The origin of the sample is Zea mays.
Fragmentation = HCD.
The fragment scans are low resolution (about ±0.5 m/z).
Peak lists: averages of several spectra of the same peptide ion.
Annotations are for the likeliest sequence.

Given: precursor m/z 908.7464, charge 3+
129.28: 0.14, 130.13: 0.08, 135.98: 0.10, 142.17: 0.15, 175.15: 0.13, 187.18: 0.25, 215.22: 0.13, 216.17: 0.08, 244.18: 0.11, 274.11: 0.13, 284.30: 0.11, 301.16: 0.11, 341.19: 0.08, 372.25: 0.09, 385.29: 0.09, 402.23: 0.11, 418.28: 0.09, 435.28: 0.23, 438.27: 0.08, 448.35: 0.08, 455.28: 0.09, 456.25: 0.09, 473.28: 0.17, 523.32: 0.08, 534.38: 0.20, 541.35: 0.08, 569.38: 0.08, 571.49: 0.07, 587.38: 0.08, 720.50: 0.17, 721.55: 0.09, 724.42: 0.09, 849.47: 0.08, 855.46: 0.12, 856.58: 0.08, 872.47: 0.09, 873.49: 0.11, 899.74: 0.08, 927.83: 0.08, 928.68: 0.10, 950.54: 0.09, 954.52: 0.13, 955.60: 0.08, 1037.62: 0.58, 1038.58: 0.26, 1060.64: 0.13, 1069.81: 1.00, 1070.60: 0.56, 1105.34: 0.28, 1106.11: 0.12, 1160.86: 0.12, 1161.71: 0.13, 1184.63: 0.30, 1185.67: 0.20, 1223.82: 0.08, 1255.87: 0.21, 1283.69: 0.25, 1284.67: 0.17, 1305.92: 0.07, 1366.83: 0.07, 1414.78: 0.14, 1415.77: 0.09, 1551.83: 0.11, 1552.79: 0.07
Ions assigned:
| m/z | ion |
|---|---|
| 175.15 | y1 +R |
| 435.28 | y3 +PY |
| 534.38 | y4 +V |
| 720.50 | y6 +GE |
| 849.47 | y7 +E |
| 950.54 | y8 +T |
| 1037.62 | y9 +S |
| 1184.63 | y10 +F |
| 1283.69 | y11 +V |
| 1414.78 | y12 +M |
| 1551.83 | y13 +H |
| 927.83 | y15++ +TW(+15.99) |
| 1069.81 | y18++ +PGE |
| 1105.34 | y19++ +A |
| 1255.87 | y22++ +GDQ(+0.98) |
| 215.22 | b2 +IT |
| 587.38 | b6 |
| 418.28 | y3-NH3 |
| 1060.64 | y18-H2O++ |
| 569.38 | b6-H2O |
| 724.42 | b8-NH3 |
| 954.52 | b10-NH3 |
| 187.18 | a2 |
| 244.18 | a3 |
| 955.60 | b10-NH3 M+1 |
| 1038.58 | y9 M+1 |
| 1185.67 | y10 M+1 |
| 1284.67 | y11 M+1 |
| 1415.77 | y12 M+1 |
| 1552.79 | y13 M+1 |
Suggested sequence: ITGDQ(+0.98)APGETW(+15.99)HMVFSTEGEVPYR, probability 0.75; alternatively ITGDQ(+0.98)APGETWHM(+15.99)VFSTEGEVPYR, probability 0.20
The fragments leave the site open.